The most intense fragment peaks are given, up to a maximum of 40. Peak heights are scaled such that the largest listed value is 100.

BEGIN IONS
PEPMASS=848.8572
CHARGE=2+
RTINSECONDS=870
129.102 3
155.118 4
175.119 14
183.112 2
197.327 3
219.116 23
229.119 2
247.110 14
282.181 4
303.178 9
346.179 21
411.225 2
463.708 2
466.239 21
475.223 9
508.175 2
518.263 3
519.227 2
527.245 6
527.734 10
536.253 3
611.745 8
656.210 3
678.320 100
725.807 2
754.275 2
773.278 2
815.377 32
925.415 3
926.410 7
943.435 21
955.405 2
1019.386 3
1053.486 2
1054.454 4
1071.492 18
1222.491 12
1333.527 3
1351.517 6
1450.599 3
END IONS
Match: M[Oxidation]VVEC[Trioxidation]QQHPDYQR (confidence 90%)
Elemental formula: C68H105N21O26S2
Error: +1.0 ppm
Backbone bonds with an ion: 10 of 12
Protein match: DNA ligase (SMACR_00082, A0A8S8ZKB7)
Taxon: Sordaria macrospora
Observed mass: 1695.700 Da
Assignments: y1 (175.119) | y2 (303.178) | y3 (466.239) | y5 (678.320) | y6 (815.377) | y7 (943.435) | y8 (1071.492) | y8++ (536.253) | y9 (1222.491) | y9++ (611.745) | y10 (1351.517) | y11 (1450.599) | y11++ (725.807) | b2 (247.110) | b3 (346.179) | b4 (475.223) | b6 (754.275) | b8 (1019.386) | y7-H2O (925.415) | y7-NH3 (926.410) | y7-NH3++ (463.708) | y8-H2O (1053.486) | y8-NH3 (1054.454) | y8-H2O++ (527.245) | y8-NH3++ (527.734) | y10-H2O (1333.527) | b2-CH4SO (183.112) | b3-CH4SO (282.181) | b4-CH4SO (411.225) | a2 (219.116) | VE internal (229.119)

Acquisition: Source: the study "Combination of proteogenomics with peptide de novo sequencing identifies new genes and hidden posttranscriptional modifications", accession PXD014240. Biological source: Sordaria macrospora. Experimental condition: strain: R19027 (wild type); genotype: wild type; genome: PRJNA391581; material: mycelium; time: 7 days; medium: BMM liquid medium; method: trypsin digestion, pH 8. The peptides result from digestion with trypsin.